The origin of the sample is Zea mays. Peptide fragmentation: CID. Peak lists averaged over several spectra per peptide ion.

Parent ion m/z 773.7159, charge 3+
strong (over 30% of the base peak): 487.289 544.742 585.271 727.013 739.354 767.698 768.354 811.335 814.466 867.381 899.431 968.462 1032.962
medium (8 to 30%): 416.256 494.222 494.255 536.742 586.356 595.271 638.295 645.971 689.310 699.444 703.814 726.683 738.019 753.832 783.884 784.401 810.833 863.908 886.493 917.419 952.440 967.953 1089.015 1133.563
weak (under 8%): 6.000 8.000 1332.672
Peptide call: AALEHAC(+57.02)PHTVSC(+57.02)ADIVAVAAR
Estimated confidence: 0.99
Calculated mass: 2318.1260 Da | Matched intensity: 57%
Annotated peaks: precursor-H2O^3+ at 767.70, y8 at 814.47, b10^2+ at 544.74, b11-H2O^2+ at 585.27, y18^2+ M+1 at 968.46, y5 at 487.29, b16^2+ at 867.38, b15^2+ M+1 at 811.34, y17^2+ at 899.43, y18^2+ at 967.95, y7 at 699.44, y16^2+ at 863.91, y4 at 416.26, y6 at 586.36, y15^2+ at 783.88, b9^2+ at 494.22, b15^2+ at 810.83, b18^2+ at 952.44, y20^2+ at 1089.02, y13 at 1332.67